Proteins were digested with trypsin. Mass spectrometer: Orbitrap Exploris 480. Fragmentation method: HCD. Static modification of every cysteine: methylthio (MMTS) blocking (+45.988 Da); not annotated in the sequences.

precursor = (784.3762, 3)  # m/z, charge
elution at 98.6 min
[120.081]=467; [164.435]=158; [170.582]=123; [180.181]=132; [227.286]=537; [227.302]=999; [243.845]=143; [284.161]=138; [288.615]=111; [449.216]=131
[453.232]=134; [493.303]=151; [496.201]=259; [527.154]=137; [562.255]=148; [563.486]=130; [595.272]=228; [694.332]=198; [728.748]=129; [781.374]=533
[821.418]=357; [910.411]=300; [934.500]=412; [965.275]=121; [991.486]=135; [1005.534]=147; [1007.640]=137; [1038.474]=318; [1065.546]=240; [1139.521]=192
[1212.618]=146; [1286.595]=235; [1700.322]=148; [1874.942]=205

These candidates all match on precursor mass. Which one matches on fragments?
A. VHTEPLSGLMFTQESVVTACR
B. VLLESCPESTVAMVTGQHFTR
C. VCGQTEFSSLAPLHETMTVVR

Which one? A, VHTEPLSGLMFTQESVVTACR. Matched ions (b and y): 12 for A, 1 for B and 0 for C.

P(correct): 99%
Fragment ions:
m/z 120.081: Imm-F
m/z 449.216: b4-H2O
m/z 496.201: y4
m/z 595.272: y5
m/z 694.332: y6
m/z 781.374: y7
m/z 821.418: b8
m/z 910.411: y8
m/z 934.500: b9
m/z 1038.474: y9
m/z 1065.546: b10
m/z 1139.521: y10
m/z 1212.618: b11
m/z 1286.595: y11